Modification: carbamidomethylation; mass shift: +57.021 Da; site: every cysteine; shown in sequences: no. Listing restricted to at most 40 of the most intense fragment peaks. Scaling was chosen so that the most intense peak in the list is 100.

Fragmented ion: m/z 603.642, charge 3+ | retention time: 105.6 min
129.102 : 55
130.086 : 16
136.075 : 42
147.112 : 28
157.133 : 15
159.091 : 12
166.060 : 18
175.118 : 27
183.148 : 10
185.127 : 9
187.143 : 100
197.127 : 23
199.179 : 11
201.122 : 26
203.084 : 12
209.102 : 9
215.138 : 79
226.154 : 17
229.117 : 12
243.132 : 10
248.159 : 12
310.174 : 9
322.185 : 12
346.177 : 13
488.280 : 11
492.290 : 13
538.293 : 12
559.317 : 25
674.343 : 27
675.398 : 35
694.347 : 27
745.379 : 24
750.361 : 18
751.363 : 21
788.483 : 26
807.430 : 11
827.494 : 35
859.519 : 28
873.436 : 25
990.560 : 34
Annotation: y1 +R (175.118), y4 +AIE (488.280), y5 +A (559.317), y6 +D (674.343), y7 +A (745.379), y9 +GA (873.436), b2 +AH (209.102), b3 +L (322.185), b5 +AV (492.290), b7 +SD (694.347), b8 +L (807.430)
Proposed peptides:
  AHLAVSDLEGAADAAIER (secure)
Modified residues: none
Calculated monoisotopic mass: 1807.9064 Da
Cleavages seen: 11 of 17
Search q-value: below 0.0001
From protein: Vacuolar protein sorting-associated protein 16 homolog (VPS16, A0A671YX13)

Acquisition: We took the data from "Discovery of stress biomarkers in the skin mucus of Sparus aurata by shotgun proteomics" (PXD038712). Sample source (organism): Sparus aurata. Recorded for this sample: material: skin mucus; treatment: hypoxia. The digesting enzyme was trypsin. Tandem mass spectra were obtained on Q Exactive.